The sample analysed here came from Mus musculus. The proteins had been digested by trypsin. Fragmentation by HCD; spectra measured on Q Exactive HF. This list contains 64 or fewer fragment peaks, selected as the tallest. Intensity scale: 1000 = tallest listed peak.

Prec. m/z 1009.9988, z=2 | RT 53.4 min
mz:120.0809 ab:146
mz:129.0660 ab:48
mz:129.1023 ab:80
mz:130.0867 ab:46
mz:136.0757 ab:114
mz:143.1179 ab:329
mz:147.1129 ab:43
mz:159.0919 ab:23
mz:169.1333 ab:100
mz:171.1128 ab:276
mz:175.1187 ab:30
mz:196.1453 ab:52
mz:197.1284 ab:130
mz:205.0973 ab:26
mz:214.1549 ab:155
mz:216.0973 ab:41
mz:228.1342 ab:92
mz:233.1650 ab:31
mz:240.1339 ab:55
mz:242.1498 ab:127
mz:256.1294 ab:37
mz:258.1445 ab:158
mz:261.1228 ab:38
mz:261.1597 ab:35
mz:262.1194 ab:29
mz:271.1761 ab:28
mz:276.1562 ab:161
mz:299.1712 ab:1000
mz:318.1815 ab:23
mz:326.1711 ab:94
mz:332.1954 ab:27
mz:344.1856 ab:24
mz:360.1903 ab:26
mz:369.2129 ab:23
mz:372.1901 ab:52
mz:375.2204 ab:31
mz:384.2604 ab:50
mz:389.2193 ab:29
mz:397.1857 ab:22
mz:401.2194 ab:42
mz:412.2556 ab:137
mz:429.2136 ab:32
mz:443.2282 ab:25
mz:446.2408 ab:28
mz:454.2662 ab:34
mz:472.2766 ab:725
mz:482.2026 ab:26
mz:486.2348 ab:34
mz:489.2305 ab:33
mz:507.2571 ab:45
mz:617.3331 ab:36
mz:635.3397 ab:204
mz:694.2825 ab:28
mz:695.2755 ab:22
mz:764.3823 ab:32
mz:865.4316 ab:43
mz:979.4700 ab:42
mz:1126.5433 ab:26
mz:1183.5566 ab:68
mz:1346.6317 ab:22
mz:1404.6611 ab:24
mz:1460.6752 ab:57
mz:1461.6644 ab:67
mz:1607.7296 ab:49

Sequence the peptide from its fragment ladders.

Charge 2+ and m/z 1009.9988 put the neutral mass of the precursor at 2017.983 Da.

The y series is read from the C-terminus and starts from water plus a proton (19.018):
y1 147.1129: +128.0951 = K
y2 276.1562: +129.0433 = E
y3 375.2204: +99.0642 = V
y4 472.2766: +97.0562 = P
y5 635.3397: +163.0631 = Y
y6 764.3823: +129.0426 = E
y7 865.4316: +101.0493 = T
y8 979.4700: +114.0384 = N
y9 1126.5433: +147.0733 = F
y10 1183.5566: +57.0133 = G
y11 1346.6317: +163.0751 = Y
y(n) 1460.6752: +114.0435 = a mass that would fit N, or G + G
y(n) 1607.7296: +147.0544 = F
From the end of the y ladder to the whole peptide (MH+): 411.26 = residues left unassigned

The b-ion series, read from the N-terminus, with a start of 1.007 (one proton):
b2 171.1128: +170.1055 = a mass that would fit A + V, or G + L/I
b3 299.1712: +128.0584 = Q
b4 412.2556: +113.0844 = L/I

Reading, N- to C-terminus: [170.1055]QLF[114.0435]YGFNTEYPVEK (unresolved stretches are given as masses). Each L may be isoleucine.

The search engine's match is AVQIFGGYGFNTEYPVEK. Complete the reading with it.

Gap 170.1055 -> AV (170.106)
Gap 114.0435 -> GG (114.043)
Peptide mass: 2017.979 Da (calculated).

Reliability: almost certain, 99%
Fragment annotation: immonium F at 120.08; y1-18 at 129.10; y1-17 at 130.09; immonium Y at 136.08; a2 at 143.12; y1 at 147.11; internal PV-28 at 169.13; b2 at 171.11; internal PV at 197.13; internal FG at 205.10; internal QI-28 at 214.15; internal NT at 216.10; internal VQ at 228.13; internal IF-28 at 233.17; internal QI at 242.15; y2-18 at 258.14; internal YP at 261.12; internal IF at 261.16; internal FN at 262.12; a3 at 271.18; y2 at 276.16; b3 at 299.17; internal IFG at 318.18; internal PVE at 326.17; internal YPV at 360.19; y3 at 375.22; a4 at 384.26; internal QIF at 389.22; b4 at 412.26; internal QIFG at 446.24; y4-18 at 454.27; y4 at 472.28; internal YGFN at 482.20; internal EYPV at 489.23; y5-18 at 617.33; y5 at 635.34; y6 at 764.38; y7 at 865.43; y8 at 979.47; y9 at 1126.54; y10 at 1183.56; y11 at 1346.63; y13 at 1460.68; y14 at 1607.73